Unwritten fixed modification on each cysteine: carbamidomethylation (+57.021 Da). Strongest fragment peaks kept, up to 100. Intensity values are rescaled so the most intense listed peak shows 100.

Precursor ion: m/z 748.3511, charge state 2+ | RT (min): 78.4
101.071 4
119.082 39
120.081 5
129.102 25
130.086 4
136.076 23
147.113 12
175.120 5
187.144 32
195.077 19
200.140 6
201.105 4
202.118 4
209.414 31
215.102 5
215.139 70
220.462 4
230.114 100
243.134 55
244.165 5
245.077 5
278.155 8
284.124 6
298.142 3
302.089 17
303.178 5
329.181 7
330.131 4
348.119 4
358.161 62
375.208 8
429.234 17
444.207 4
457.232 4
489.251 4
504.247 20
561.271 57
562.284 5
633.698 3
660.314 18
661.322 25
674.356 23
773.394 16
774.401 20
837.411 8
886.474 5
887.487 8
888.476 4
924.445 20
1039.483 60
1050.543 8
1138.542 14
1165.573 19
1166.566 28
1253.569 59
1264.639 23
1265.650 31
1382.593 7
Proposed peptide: LEDVDSYLGPEMK (99%)
PTMs: none
Theoretical neutral mass: 1494.6912 Da
Share of listed intensity explained: 52%
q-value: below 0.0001
Fragment annotation:
  215.139 a2
  358.161 b3
  1039.483 y9
  1253.569 y11
  561.271 y5
  243.134 b2
  129.102 y1-H2O
  674.356 y6
  136.076 imm Y
  924.445 y8
  504.247 y4
  429.234 a4
  1138.542 y10
  147.113 y1
  278.155 y2
  837.411 y7
  1382.593 y12
  284.124 int GPE
  215.102 int DV
  245.077 int ED
  457.232 b4
  330.131 int DVD
  130.086 y1-NH3

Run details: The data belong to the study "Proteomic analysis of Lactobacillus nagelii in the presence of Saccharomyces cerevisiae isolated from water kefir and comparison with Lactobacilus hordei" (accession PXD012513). Conditions of this sample: organism: Liquorilactobacillus hordei; strain: TMW 1.1822; material: whole culture cells; treatment: none (single culture); time: 10 hour; medium: water kefir medium. Digest: trypsin. Instrument used: Q Exactive HF. Fragmentation used: HCD.